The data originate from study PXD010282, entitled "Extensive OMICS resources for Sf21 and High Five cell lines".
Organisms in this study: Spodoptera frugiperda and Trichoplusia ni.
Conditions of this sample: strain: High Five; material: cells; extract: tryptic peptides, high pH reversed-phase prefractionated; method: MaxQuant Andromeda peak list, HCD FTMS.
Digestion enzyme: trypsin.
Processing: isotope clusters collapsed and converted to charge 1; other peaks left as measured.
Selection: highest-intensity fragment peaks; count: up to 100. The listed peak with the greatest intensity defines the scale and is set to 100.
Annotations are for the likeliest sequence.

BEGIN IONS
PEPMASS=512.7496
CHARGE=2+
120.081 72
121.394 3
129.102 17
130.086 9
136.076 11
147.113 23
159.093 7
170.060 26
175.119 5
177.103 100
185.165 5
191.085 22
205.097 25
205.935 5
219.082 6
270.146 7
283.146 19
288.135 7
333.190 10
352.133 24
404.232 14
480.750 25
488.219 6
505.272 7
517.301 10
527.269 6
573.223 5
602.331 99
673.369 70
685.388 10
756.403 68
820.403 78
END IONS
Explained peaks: 177.10 = a2 | 602.33 = y5 | 820.40 = y7 | 120.08 = Imm-F | 673.37 = y6 | 756.40 = y7-CH4SO | 480.75 = parent-CH4SO(2+) | 205.10 = b2 | 352.13 = b3 | 147.11 = y1 | 191.09 = internal-M[Oxidation]A-CO | 129.10 = y1-H2O | 404.23 = y3 | 333.19 = y2 | 130.09 = y1-NH3 | 288.14 = b3-CH4SO | 270.15 = internal-APT | 159.09 = Imm-W | 505.27 = y4 | 219.08 = internal-M[Oxidation]A
Rank 1: GFM[Oxidation]APTAWK
Confidence: 99%
Close rivals: none close
Mods: oxidation on M3
Elemental formula: C48H69N11O12S
Precursor error: -0.1 ppm
Bond coverage: 7 of 8
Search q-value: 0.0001
Residues the ladder does not order: G1-F2